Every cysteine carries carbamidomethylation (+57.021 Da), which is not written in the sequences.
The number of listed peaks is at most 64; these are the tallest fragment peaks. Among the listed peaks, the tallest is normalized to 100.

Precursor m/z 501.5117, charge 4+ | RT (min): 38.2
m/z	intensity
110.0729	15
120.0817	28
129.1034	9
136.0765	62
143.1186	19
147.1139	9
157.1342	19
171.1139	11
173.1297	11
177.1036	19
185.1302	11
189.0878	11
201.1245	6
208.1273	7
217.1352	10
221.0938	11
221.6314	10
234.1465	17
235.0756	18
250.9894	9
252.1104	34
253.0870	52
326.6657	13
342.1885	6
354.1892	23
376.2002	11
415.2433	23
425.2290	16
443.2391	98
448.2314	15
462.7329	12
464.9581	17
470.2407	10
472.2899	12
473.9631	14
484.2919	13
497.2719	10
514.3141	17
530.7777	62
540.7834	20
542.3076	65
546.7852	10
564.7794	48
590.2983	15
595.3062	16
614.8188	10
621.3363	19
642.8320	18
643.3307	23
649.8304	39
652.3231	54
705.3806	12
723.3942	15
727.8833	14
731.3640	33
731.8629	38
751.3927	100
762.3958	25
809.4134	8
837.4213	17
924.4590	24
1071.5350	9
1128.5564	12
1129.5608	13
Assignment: RANTVYGLGFSSEHHLSK
How sure: 99%
Mods: none; Theoretical neutral mass: 2002.0021 Da; Precursor error: +7.8 ppm; Share of listed intensity explained: 50%; Protein: Homer protein homolog 1 (HOMER1, Q86YM7); Location: 81-98; Taxon: Homo sapiens; Precursor neutral mass: 2002.018 Da
Peak annotations:
110.0729	15	H immonium
120.0817	28	F immonium
129.1034	9	y1-H2O+
136.0765	62	Y immonium
143.1186	19	internal GL-CO
147.1139	9	y1+
157.1342	19	unknown
171.1139	11	internal GL
173.1297	11	internal TV-CO
177.1036	19	unknown
185.1302	11	unknown
189.0878	11	unknown
201.1245	6	internal TV
208.1273	7	unknown
217.1352	10	unknown
221.0938	11	internal YG
221.6314	10	unknown
234.1465	17	y2+
235.0756	18	unknown
250.9894	9	unknown
252.1104	34	unknown
253.0870	52	unknown
326.6657	13	unknown
342.1885	6	b3+
354.1892	23	unknown
376.2002	11	unknown
415.2433	23	a4+
425.2290	16	b4-H2O+
443.2391	98	b4+
448.2314	15	unknown
462.7329	12	y8++
464.9581	17	unknown
470.2407	10	unknown
472.2899	12	unknown
473.9631	14	unknown
484.2919	13	y4+
497.2719	10	unknown
514.3141	17	a5+
530.7777	62	unknown
540.7834	20	unknown
542.3076	65	b5+
546.7852	10	unknown
564.7794	48	y10++
590.2983	15	unknown
595.3062	16	unknown
614.8188	10	unknown
621.3363	19	unknown
642.8320	18	unknown
643.3307	23	unknown
649.8304	39	y12++
652.3231	54	unknown
705.3806	12	b6+
723.3942	15	unknown
727.8833	14	unknown
731.3640	33	y13++
731.8629	38	y13++ isotope
751.3927	100	unknown
762.3958	25	b7+
809.4134	8	unknown
837.4213	17	y7+
924.4590	24	y8+
1071.5350	9	y9+
1128.5564	12	y10+
1129.5608	13	y10+ isotope

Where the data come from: The origin of the sample is Homo sapiens. The method of fragmentation was HCD.